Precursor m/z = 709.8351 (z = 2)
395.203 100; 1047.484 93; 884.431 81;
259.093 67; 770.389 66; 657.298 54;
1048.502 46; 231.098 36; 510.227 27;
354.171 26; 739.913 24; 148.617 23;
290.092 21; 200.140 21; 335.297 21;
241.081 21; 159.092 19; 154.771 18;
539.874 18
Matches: {"EEIYNLFDGYR": "99%"}
Modified residues: none
Calculated mass: 1417.6514 Da
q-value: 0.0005
Order not shown by the fragments: G9-R11
Fragment assignments: 395.20 = y3+ | 510.23 = y4+ | 657.30 = y5+ | 770.39 = y6+ | 884.43 = y7+ | 1047.48 = y8+ | 259.09 = b2+ | 241.08 = b2-H2O+ | 354.17 = b3-H2O+ | 231.10 = a2+

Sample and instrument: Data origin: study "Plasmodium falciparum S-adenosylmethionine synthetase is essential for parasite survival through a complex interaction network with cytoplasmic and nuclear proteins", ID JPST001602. The sample: organism: Plasmodium falciparum; strain: NF54; extract: streptavidin pull-down of biotinylated proteins; method: nanoLC-MS/MS Orbitrap Exploris 480 DDA positive mode. The proteins underwent trypsin digestion. The spectra were recorded with HCD fragmentation.